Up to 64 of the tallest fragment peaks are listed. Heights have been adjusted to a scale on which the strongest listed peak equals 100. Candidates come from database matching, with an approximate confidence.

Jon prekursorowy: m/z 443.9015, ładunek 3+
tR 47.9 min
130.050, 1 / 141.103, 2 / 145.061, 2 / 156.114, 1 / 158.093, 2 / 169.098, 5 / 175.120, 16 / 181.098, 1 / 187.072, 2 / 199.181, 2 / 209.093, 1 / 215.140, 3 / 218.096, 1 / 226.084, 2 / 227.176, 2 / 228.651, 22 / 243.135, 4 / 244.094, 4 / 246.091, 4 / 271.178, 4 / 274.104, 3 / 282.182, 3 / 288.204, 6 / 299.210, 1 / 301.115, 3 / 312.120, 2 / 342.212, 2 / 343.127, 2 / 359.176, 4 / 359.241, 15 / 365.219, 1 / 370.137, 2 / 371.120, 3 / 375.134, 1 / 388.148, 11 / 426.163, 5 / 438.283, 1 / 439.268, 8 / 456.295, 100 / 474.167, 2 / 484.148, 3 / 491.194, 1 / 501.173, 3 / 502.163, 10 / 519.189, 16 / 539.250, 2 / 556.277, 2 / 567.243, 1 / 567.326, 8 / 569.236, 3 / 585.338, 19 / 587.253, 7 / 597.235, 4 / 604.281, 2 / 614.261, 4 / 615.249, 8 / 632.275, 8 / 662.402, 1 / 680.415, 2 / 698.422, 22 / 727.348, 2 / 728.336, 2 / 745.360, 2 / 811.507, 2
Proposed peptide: SGENMLLEPALR, 0.99
Mods: none
Intensity explained: 89%
Bonds covered: 10 of 11
Species: Homo sapiens
Order taken from the database: S1-G2
Matched peaks: y1 = 175.12; y2 = 288.20; y3 = 359.24; y4 = 456.30; y4²⁺ = 228.65; y5 = 585.34; y6 = 698.42; y7 = 811.51; b2 = 145.06; b3 = 274.10; b4 = 388.15; b5 = 519.19; b6 = 632.28; b7 = 745.36; y1-NH3 = 158.09; y2-NH3 = 271.18; y3-NH3 = 342.21; y4-H2O = 438.28; y4-NH3 = 439.27; y5-H2O = 567.33; y6-H2O = 680.42; b4-H2O = 370.14; b4-NH3 = 371.12; b5-H2O = 501.17; b5-NH3 = 502.16; b6-H2O = 614.26; b6-NH3 = 615.25; b7-H2O = 727.35; b7-NH3 = 728.34; a5 = 491.19; a6 = 604.28; int. PA-CO = 141.10; int. PA = 169.10; int. GE = 187.07; int. LL-CO = 199.18; int. LE-CO = 215.14; int. NM-CO = 218.10; int. EN-H2O = 226.08; int. LL = 227.18; int. LE = 243.14; int. EN = 244.09; int. NM = 246.09; int. PAL = 282.18; int. GEN = 301.12; int. NML = 359.18; int. ENM = 375.13

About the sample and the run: Organism(s): Homo sapiens. Protease: trypsin. Peptide fragmentation: HCD.